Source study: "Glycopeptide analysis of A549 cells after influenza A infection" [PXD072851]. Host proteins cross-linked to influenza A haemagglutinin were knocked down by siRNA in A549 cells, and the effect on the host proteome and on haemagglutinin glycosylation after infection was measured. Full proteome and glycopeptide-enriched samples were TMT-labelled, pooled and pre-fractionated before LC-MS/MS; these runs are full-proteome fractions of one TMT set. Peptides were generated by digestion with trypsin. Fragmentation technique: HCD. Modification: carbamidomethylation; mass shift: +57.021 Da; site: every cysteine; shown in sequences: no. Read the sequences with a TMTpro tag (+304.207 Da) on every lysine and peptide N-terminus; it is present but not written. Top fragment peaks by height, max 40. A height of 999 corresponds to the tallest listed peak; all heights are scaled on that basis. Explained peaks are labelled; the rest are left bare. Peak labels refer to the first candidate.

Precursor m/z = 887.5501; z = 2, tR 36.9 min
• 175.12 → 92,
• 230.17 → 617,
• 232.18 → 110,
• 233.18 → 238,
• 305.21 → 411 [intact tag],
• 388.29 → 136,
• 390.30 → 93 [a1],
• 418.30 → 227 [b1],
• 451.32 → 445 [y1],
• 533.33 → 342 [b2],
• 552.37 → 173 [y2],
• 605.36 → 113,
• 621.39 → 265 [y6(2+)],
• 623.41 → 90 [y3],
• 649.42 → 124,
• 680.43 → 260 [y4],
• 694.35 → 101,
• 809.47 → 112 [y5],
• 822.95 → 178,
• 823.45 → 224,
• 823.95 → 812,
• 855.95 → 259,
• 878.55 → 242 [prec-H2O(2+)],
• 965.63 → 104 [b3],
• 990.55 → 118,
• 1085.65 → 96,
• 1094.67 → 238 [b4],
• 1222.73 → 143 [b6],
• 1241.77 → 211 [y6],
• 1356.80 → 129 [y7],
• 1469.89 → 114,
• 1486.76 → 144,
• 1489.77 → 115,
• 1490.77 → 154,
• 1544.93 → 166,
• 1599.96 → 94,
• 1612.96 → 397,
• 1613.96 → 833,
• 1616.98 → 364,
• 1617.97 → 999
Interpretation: LDKEGATK
Conf.: 99%
Modified residues: only the fixed ones
Chemical formula: C60[13C]21H139N13[15N]6O23
Calculated monoisotopic mass: 1773.0818 Da
Intensity explained: 35%
Protein match: Inositol 1,4,5-trisphosphate-gated calcium channel ITPR3 (ITPR3, Q14573)
Species: Homo sapiens